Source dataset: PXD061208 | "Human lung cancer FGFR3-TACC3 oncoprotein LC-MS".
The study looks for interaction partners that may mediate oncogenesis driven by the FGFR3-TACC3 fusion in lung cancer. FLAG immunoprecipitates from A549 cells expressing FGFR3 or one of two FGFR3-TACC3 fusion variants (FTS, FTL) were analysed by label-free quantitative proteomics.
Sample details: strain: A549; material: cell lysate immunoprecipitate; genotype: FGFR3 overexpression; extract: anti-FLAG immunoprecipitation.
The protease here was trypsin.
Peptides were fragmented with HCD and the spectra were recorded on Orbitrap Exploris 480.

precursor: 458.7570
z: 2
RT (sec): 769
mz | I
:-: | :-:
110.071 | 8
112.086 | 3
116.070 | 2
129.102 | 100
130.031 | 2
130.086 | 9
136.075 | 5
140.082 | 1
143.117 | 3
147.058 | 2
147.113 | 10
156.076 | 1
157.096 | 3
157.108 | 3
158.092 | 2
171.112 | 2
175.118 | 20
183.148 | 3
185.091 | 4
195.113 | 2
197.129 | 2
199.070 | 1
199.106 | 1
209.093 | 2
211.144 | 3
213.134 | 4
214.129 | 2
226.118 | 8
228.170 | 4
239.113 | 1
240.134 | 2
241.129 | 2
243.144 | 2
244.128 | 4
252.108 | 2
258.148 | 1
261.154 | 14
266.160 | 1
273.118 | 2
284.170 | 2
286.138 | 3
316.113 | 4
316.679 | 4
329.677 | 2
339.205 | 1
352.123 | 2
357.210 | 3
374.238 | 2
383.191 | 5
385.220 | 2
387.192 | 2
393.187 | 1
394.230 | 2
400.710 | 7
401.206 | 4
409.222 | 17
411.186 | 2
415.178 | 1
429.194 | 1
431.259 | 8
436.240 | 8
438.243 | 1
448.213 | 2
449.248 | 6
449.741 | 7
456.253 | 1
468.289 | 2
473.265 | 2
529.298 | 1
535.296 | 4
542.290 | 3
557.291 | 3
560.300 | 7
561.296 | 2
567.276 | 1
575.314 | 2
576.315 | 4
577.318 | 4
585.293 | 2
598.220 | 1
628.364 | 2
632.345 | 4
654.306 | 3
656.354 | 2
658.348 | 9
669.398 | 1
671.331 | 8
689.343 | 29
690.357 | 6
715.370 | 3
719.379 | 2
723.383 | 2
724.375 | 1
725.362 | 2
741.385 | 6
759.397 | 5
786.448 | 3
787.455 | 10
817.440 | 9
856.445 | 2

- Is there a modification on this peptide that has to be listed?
  Negative.

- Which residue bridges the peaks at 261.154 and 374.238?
  Between the peaks lies a gap of 113.084, matching leucine or isoleucine (L/I), for which the residue mass is 113.084.

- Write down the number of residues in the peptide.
  It has 8 residues.

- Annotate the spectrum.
  147.113: y(1) +K, 261.154: y(2) +N, 374.238: y(3) +I, 431.259: y(4) +G, 560.300: y(5) +E, 689.343: y(6) +E, 817.440: y(7) +K, 409.222: y(7)++, 228.170: b(2) +VK, 357.210: b(3) +E, 656.354: b(6) +EGI, 129.102: y(1)-H2O, 130.086: y(1)-NH3, 243.144: y(2)-H2O, 244.128: y(2)-NH3, 542.290: y(5)-H2O, 671.331: y(6)-H2O, 400.710: y(7)-NH3++, 211.144: b(2)-NH3, 339.205: b(3)-H2O, 628.364: a(6), 316.113: internal EEG, 429.194: internal EEGI

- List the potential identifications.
  1) VKEEGINK (confidence 99%)

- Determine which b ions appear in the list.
  b2, b3 and b6.

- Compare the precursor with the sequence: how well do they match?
  The m/z should be 458.7585 in theory, so the error is -3.4 ppm.

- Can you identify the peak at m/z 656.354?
  m/z 656.354 corresponds to b(6), i.e. the first 6 residues (VKEEGI), charge 1+.